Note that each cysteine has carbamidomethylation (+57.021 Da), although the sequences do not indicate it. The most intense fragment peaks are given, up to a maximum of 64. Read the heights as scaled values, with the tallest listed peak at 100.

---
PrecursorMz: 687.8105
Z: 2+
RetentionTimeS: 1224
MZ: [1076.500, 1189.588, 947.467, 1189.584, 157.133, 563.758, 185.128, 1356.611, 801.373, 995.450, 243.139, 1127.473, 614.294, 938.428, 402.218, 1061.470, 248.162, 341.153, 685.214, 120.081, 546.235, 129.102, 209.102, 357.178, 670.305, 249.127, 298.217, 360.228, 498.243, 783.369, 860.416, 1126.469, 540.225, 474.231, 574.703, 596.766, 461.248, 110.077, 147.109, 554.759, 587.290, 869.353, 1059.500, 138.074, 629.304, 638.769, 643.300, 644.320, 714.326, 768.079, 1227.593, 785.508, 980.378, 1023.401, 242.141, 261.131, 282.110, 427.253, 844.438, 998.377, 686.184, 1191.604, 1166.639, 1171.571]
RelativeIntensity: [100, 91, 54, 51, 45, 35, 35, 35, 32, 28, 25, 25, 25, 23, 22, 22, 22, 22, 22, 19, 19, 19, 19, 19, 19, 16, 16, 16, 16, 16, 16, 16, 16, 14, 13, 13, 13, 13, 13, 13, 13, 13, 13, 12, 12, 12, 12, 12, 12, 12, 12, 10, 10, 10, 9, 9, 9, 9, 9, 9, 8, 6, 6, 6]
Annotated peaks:
- 248.162: y2 +TK
- 643.300: y5 +HEE
- 801.373: y7 +SA
- 938.428: y8 +H
- 995.450: y9 +G
- 563.758: y10++ +M
- 249.127: b2 +FT
- 1127.473: b10
- 129.102: y1-H2O
- 783.369: y7-H2O
- 120.081: imm(F)
Sequences that fit:
1. FTMGHSAHEETK, probability 0.99
PTMs: none | Molecular formula: C58H87N17O20S | Matched intensity: 19% | Bonds covered: 6 of 11 | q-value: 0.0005 | Protein: Spectrin alpha chain, erythrocytic 1 (SPTA1, P02549) | Position in protein: 119-130 | Protein's organism: Homo sapiens | Measured neutral mass: 1373.606 Da | Order not shown by the fragments: F1-T2, S6-A7, H8-E10, T11-K12

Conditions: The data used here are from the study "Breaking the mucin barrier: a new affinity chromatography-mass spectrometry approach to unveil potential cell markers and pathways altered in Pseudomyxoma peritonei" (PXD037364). Species in the dataset: Homo sapiens and Trypanosoma cruzi cruzi. The digest was prepared with trypsin. Acquisition was done on TripleTOF 6600.